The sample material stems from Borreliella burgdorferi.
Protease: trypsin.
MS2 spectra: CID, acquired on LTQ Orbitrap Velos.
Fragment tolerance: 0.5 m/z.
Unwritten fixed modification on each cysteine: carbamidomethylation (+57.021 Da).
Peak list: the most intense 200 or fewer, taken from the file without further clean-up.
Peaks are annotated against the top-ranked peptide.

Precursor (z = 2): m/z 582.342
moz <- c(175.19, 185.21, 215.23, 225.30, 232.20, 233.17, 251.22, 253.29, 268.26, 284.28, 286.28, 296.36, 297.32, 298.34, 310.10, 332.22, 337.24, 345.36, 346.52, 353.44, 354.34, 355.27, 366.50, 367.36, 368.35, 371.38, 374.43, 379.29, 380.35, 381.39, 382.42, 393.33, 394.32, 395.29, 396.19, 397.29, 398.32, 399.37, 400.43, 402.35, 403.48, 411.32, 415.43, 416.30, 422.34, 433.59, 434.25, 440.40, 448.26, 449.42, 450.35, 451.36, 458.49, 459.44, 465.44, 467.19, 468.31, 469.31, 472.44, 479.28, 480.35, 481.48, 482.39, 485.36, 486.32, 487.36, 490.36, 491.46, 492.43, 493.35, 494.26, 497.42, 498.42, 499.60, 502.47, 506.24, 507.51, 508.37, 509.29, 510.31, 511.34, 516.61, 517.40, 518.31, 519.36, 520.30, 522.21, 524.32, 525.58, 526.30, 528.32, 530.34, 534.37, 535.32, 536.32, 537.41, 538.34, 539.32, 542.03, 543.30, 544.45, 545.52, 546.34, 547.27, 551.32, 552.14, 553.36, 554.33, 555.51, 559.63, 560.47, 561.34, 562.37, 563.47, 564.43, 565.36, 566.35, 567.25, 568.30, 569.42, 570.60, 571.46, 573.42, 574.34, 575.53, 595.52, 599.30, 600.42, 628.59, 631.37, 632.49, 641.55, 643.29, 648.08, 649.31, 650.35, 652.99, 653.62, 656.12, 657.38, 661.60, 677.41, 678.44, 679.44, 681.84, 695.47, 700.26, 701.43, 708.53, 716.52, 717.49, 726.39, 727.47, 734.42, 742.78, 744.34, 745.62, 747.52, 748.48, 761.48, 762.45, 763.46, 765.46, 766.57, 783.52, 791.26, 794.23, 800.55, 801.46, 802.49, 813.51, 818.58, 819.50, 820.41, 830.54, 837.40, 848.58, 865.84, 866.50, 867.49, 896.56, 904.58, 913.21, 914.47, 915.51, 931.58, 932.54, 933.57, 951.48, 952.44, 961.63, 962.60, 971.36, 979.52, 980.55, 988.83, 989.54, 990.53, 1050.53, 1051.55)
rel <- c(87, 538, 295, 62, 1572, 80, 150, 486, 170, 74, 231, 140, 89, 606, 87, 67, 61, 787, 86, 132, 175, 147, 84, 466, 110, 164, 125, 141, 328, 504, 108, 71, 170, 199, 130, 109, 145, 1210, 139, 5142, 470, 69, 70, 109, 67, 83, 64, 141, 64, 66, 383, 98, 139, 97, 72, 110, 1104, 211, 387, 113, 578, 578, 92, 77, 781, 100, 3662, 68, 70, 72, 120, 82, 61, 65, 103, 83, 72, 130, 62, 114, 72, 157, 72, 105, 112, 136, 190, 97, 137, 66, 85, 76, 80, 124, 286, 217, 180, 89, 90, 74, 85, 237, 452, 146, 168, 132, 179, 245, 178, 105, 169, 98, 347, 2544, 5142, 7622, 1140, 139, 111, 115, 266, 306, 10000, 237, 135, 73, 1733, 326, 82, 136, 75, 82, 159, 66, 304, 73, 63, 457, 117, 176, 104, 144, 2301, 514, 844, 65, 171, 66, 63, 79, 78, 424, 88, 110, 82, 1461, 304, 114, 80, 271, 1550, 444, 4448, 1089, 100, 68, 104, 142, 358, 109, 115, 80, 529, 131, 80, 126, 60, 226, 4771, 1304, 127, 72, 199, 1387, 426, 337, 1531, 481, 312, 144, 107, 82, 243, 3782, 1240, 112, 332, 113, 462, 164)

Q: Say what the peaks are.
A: 232.20 [y(2)], 345.36 [y(3)], 402.35 [y(4)], 565.36 [y(5)], 678.44 [y(6)], 765.46 [y(7)], 866.50 [y(8)], 979.52 [y(9)], 490.36 [y(9)++], 1050.53 [y(10)], 185.21 [b(2)], 298.34 [b(3)], 399.37 [b(4)], 486.32 [b(5)], 599.30 [b(6)], 762.45 [b(7)], 819.50 [b(8)], 932.54 [b(9)], 989.54 [b(10)], 215.23 [y(2)-NH3], 381.39 [b(4)-H2O], 468.31 [b(5)-H2O], 744.34 [b(7)-H2O], 801.46 [b(8)-H2O], 914.47 [b(9)-H2O], 571.46 [a(6)], 573.42 [prec-H2O++], 382.42 [b(4)-H2O isotope], 400.43 [b(4) isotope], 403.48 [y(4) isotope], 469.31 [b(5)-H2O isotope], 487.36 [b(5) isotope], 566.35 [y(5) isotope], 600.42 [b(6) isotope], 679.44 [y(6) isotope], 763.46 [b(7) isotope], 766.57 [y(7) isotope], 802.49 [b(8)-H2O isotope], 820.41 [b(8) isotope], 867.49 [y(8) isotope], 915.51 [b(9)-H2O isotope], 933.57 [b(9) isotope], 980.55 [y(9) isotope], 990.53 [b(10) isotope], 1051.55 [y(10) isotope]

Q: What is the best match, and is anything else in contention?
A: IALTSIYGIGR (high)

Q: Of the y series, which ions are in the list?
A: y2, y3, y4, y5, y6, y7, y8, y9 and y10.